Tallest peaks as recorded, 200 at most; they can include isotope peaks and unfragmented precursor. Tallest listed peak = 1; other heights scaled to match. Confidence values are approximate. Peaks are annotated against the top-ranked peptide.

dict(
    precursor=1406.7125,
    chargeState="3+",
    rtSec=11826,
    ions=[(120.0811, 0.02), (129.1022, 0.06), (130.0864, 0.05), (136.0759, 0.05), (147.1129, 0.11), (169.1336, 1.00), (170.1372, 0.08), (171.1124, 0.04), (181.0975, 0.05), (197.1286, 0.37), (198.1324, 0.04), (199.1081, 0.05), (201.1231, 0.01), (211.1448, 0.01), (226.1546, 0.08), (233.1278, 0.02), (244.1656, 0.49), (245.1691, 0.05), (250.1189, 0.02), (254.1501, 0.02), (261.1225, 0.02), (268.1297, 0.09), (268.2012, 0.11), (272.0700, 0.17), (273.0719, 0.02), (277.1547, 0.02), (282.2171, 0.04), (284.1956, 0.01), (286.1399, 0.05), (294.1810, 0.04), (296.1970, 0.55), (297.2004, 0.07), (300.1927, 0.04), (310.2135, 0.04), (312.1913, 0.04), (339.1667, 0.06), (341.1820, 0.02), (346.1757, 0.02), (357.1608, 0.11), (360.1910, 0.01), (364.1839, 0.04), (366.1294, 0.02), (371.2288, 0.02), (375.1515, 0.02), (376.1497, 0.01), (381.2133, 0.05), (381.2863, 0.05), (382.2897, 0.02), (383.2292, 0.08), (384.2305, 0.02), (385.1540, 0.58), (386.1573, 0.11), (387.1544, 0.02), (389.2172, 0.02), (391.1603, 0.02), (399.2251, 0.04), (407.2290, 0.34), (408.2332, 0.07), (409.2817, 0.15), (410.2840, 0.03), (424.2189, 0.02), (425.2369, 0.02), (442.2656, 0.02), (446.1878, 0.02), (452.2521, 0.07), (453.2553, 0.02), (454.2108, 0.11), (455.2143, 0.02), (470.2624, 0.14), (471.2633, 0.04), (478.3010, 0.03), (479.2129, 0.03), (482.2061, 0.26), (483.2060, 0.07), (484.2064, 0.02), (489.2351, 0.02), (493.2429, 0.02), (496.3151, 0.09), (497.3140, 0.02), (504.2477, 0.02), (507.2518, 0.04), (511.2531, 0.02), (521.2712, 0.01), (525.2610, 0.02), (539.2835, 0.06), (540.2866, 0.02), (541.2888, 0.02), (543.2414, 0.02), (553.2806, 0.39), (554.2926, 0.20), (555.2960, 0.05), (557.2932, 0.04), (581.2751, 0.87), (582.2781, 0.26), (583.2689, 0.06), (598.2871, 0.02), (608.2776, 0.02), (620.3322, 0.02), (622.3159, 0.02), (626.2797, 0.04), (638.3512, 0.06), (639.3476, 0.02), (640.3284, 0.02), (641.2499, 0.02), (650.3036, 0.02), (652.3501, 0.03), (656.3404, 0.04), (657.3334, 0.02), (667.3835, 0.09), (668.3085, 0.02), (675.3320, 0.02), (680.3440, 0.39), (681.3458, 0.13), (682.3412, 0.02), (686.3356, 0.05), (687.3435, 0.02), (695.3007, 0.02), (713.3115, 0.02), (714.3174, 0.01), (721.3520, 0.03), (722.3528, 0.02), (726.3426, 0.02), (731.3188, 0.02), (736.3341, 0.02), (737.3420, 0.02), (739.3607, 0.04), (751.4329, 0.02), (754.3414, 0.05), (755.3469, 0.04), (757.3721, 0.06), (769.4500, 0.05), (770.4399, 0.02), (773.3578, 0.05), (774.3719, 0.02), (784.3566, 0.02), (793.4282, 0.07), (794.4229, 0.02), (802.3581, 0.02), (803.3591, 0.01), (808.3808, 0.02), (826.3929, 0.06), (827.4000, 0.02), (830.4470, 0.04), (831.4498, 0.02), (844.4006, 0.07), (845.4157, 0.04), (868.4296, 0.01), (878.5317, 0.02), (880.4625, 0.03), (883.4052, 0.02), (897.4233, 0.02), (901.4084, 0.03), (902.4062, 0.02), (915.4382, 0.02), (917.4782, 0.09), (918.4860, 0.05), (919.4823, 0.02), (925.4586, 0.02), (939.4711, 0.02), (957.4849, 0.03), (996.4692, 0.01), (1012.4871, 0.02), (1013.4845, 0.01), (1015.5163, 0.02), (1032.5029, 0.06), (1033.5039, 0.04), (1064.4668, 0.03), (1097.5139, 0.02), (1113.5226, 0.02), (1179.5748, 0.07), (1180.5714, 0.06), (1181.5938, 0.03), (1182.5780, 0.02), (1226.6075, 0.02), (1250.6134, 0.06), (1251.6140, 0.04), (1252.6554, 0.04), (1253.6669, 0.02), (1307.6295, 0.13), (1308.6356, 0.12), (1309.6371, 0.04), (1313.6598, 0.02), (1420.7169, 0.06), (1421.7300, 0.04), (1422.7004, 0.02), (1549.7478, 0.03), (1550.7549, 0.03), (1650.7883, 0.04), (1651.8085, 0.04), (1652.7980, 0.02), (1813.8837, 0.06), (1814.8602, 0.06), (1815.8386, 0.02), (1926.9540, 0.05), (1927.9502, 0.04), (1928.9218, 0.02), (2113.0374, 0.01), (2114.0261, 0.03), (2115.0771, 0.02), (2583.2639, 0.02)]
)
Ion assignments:
120.0811  imm. F
129.1022  y1-H2O
130.0864  y1-NH3
136.0759  imm. Y
147.1129  y1
169.1336  int PV-CO
170.1372  int PV-CO iso1
171.1124  int LG
181.0975  int PT-H2O
197.1286  int PV
198.1324  int PV iso1
199.1081  int PT
201.1231  int IS
211.1448  int LP
226.1546  y2-H2O
233.1278  int YP-CO
244.1656  y2
245.1691  y2 iso1
261.1225  int YP
268.1297  int SPT-H2O
272.0700  b2
273.0719  b2 iso1
277.1547  int IY
286.1399  int SPT
294.1810  int PTI-H2O
296.1970  int PVV
297.2004  int PVV iso1
300.1927  int VIS
310.2135  int LPV
312.1913  int PTI
346.1757  int SYL-H2O
357.1608  a3
364.1839  int SYL
366.1294  int DSY
371.2288  int ALSV
375.1515  int ASTD
383.2292  int PTIA
384.2305  int PTIA iso1
385.1540  b3
386.1573  b3 iso1
389.2172  y3-H2O
391.1603  int GAFD
399.2251  int ISPT
407.2290  y3
408.2332  y3 iso1
409.2817  int LPVV
410.2840  int LPVV iso1
454.2108  a4
455.2143  a4 iso1
470.2624  int PTIAS
471.2633  int PTIAS iso1
479.2129  int DSYL
482.2061  b4
483.2060  b4 iso1
484.2064  b4 iso2
496.3151  int PVVIS
497.3140  int PVVIS iso1
511.2531  int SYLF
553.2806  a5
554.2926  y4
555.2960  y4 iso1
557.2932  int PTSALS
581.2751  b5
582.2781  b5 iso1
652.3501  a6
667.3835  y5
680.3440  b6
681.3458  b6 iso1
793.4282  b7
830.4470  y6
831.4498  y6 iso1
880.4625  b8
917.4782  y7
918.4860  y7 iso1
919.4823  y7 iso2
1032.5029  y8
1033.5039  y8 iso1
1179.5748  y9
1180.5714  y9 iso1
1250.6134  y10
1251.6140  y10 iso1
1307.6295  y11
1308.6356  y11 iso1
1309.6371  y11 iso2
1420.7169  y12
1421.7300  y12 iso1
1549.7478  y13
1550.7549  y13 iso1
1813.8837  y15
1926.9540  y16
1927.9502  y16 iso1
2113.0374  y18
2114.0261  y18 iso1
Proposed peptides:
#1 C(cam)Q(-nh3)LPVVISPTIASTDAPTSALSVIYTELGAFDSYLFYPK (confidence 75%)

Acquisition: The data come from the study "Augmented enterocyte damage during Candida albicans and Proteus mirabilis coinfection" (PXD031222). The study covers Candida albicans and Proteus mirabilis HI4320. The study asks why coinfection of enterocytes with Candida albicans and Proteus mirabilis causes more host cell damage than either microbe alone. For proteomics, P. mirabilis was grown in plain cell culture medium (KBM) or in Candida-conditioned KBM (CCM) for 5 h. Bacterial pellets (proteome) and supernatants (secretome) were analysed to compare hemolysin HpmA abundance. Sample details: strain: HI4320; medium: KBM cell culture medium; treatment: none (unconditioned medium); time: 5 h. The digestion used trypsin. Data acquired on Q Exactive HF.